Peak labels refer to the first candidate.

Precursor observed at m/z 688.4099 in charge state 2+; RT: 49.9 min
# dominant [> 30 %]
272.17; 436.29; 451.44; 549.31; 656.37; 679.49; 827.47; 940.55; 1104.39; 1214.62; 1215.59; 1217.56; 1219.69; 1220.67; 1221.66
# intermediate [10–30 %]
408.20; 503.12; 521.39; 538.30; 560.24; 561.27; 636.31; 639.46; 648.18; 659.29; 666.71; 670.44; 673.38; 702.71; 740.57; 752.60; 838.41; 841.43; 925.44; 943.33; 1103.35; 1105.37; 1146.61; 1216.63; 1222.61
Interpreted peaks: {"451.44": "y1", "538.30": "y2", "639.46": "y3", "740.57": "y4", "827.47": "y5", "940.55": "y6", "436.29": "b1", "549.31": "b2", "636.31": "b3", "838.41": "b5", "925.44": "b6", "408.20": "a1", "521.39": "a2 or y2-NH3", "679.49": "parent-H2O 2+"}
Putative peptide: [TMTpro]-MISTTSK[TMTpro]
ID confidence: firm
Alternative assignments: n/a
Formula: C47[13C]14H108N10[15N]4O18S
Calculated monoisotopic mass: 1374.8038 Da
Intensity explained: 36%
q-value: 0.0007
Species: Homo sapiens
Order taken from the database: none

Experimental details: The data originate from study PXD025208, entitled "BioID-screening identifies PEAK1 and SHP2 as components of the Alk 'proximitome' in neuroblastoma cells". Organism of origin: Homo sapiens. Recorded for this sample: strain: neuroblastoma cell line expressing inducible ALK-BirA*; material: cells; extract: streptavidin pull-down of biotinylated proteins. Digestion was done with trypsin. The instrument in this experiment was Orbitrap Fusion Lumos; ions were fragmented by CID. Low-resolution MS/MS; allow 0.5 m/z on fragment masses.